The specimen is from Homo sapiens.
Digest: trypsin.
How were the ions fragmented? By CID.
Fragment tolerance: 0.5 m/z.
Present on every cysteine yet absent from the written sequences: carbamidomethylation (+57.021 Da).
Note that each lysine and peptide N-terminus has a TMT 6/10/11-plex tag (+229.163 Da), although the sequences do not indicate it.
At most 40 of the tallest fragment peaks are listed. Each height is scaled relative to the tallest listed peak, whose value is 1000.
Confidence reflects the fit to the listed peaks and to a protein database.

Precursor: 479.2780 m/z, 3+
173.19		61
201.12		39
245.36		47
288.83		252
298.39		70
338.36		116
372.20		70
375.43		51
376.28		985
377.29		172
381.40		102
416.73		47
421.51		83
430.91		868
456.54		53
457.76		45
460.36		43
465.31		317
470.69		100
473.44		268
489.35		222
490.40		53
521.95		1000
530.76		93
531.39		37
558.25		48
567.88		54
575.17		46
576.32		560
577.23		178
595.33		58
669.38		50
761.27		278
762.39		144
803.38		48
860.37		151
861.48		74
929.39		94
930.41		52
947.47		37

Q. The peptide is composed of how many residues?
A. 8 residues.

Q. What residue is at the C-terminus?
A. Lysine (K)

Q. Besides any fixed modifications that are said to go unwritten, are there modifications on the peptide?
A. No reportable modification.

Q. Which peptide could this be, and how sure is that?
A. {"EESWVSIK": "near certain"}

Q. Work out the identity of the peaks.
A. y1+ (376.28) | y2+ (489.35) | y2++ (245.36) | y3+ (576.32) | y3++ (288.83) | y4++ (338.36) | b3+ (575.17) | b4+ (761.27) | b4++ (381.40) | b5+ (860.37) | b5++ (430.91) | b6+ (947.47) | b4-H2O++ (372.20) | b6-H2O+ (929.39) | b6-H2O++ (465.31) | b7-H2O++ (521.95) | precursor-H2O+++ (473.44) | y1+ M+1 (377.29) | y2+ M+1 (490.40) | y3+ M+1 (577.23) | b4+ M+1 (762.39) | b6-H2O+ M+1 (930.41)